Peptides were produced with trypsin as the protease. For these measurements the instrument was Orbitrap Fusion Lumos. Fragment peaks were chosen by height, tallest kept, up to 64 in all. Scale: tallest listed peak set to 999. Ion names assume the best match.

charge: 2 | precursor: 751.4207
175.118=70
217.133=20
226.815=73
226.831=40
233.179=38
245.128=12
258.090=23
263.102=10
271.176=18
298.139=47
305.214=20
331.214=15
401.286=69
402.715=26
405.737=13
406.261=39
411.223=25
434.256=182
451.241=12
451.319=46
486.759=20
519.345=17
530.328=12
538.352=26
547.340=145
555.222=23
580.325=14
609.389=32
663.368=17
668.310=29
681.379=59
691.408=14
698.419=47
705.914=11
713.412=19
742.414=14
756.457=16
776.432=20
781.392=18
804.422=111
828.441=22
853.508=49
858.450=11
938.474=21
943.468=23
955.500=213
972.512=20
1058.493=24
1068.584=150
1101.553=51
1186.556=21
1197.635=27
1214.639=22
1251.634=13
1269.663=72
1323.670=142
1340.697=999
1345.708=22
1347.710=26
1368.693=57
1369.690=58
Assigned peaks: y1 +R 175.118; y3 +LL 401.286; y4 +E 530.328; y6 +PA 698.419; y7 +C[+57.0215] 858.450; y8 +P 955.500; y9 +L 1068.584; b1 +[+304.2071]-Q[+0.9840] 434.256; b2 +L 547.340; b4 +PC[+57.0215] 804.422; b6 +PA 972.512; b7 +E 1101.553; b8 +L 1214.639; y2-NH3 271.176; y8-NH3 938.474; a1 406.261; a2 519.345; a4 776.432; p-H2O²⁺ 742.414; int. PAE 298.139; int. PAEL 411.223; int. PC[+57.0215]PAE 555.222; int. PC[+57.0215]PAEL 668.310; cleaved tag 305.214
Match: [+304.2071]-Q[+0.9840]LPC[+57.0215]PAELLR, probability 99%
Mods: a TMTpro tag on the N-terminus, deamidation on Q1 and carbamidomethylation on C4
Intensity explained: 39%
Cleavages seen: 8 of 9
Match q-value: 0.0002
Measured neutral mass: 1500.827 Da
Order taken from the database: P5-A6